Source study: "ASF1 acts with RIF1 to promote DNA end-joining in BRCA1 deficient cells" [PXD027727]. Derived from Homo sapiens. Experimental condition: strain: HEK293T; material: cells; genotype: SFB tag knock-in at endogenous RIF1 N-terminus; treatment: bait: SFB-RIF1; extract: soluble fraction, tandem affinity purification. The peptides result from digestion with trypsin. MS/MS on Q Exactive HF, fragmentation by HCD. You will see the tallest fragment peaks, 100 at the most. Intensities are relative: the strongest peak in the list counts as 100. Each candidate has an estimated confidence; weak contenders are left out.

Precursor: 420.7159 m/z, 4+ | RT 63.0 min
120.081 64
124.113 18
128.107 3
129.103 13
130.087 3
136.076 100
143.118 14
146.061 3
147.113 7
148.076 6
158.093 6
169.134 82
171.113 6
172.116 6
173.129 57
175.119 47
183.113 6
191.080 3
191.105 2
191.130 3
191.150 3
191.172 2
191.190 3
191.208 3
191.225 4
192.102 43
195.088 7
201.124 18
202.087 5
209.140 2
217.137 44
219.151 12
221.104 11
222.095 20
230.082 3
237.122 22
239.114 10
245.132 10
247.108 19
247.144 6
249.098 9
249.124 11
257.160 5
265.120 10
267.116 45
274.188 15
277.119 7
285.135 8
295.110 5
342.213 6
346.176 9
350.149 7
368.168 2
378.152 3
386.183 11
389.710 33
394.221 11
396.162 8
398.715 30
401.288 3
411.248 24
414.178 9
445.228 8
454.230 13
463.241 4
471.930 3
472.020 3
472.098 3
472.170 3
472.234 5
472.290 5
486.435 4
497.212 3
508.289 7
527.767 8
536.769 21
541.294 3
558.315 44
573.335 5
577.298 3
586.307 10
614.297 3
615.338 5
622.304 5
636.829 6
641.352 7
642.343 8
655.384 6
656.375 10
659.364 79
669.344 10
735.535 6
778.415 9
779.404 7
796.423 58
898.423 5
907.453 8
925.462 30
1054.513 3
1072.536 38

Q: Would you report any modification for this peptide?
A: None to report.

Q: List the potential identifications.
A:
* IMYTVFEHTFHVR (firm)

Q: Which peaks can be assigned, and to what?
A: 120.081 [imm. F], 136.076 [imm. Y], 158.093 [y1-NH3], 173.129 [internal TV-CO], 175.119 [y1], 183.113 [internal TV-H2O], 201.124 [internal TV], 217.137 [a2], 219.151 [internal VF-CO], 221.104 [internal HT-H2O], 237.122 [internal YT-CO], 239.114 [internal HT], 245.132 [b2], 247.108 [internal YT-H2O], 247.144 [internal VF], 249.124 [internal TF], 257.160 [y2-NH3], 265.120 [internal YT], 267.116 [internal MY-CO], 274.188 [y2], 277.119 [internal FE], 285.135 [internal FH], 295.110 [internal MY], 378.152 [internal MYT-H2O], 386.183 [internal HTF], 389.710 [y6-H2O++], 394.221 [y3-NH3], 396.162 [internal MYT], 398.715 [y6++], 411.248 [y3], 414.178 [internal FEH], 454.230 [y7-H2O++], 463.241 [y7++], 527.767 [y8-H2O++], 536.769 [y8++], 541.294 [y4-NH3], 558.315 [y4], 577.298 [y9-H2O++], 586.307 [y9++], 636.829 [y10++], 641.352 [y5-H2O], 642.343 [y5-NH3], 659.364 [y5], 778.415 [y6-H2O], 779.404 [y6-NH3], 796.423 [y6], 907.453 [y7-H2O], 925.462 [y7], 1072.536 [y8]